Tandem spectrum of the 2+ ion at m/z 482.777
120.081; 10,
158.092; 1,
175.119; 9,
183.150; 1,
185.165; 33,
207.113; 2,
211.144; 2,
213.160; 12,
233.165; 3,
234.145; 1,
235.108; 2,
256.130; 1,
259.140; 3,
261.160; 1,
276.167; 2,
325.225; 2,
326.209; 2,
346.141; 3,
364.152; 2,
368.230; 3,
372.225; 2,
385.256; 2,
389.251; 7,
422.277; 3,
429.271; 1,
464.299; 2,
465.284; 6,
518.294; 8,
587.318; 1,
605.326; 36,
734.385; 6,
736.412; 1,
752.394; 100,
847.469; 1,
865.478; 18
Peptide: VLFSELTR [confident, 99%]
Formula: C44H73N11O13
Intensity explained: 90%
Bonds covered: 7 of 7
Peak annotations:
ion	m/z
y6	752.394
y5	605.326
a2	185.165
y7	865.478
b2	213.160
imm F	120.081
y1	175.119
y4	518.294
y3	389.251
y6-H2O	734.385
internal LF-CO	233.165
y2-NH3	259.140
internal FSE-H2O	346.141
internal FSE	364.152
y3-NH3	372.225
y2	276.167
internal FS	235.108
internal FS-CO	207.113
internal LF	261.160
y5-H2O	587.318
y7-H2O	847.469
y1-NH3	158.092

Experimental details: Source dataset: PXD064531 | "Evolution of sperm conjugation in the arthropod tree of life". Conditions of this sample: organism: Cuerna striata; material: spermatostyles (pooled from several males); extract: SDS-PAGE gel slice, in-gel tryptic digest; fraction: gel slice 4. The proteins underwent trypsin digestion. Analysis was carried out on Orbitrap Fusion Lumos.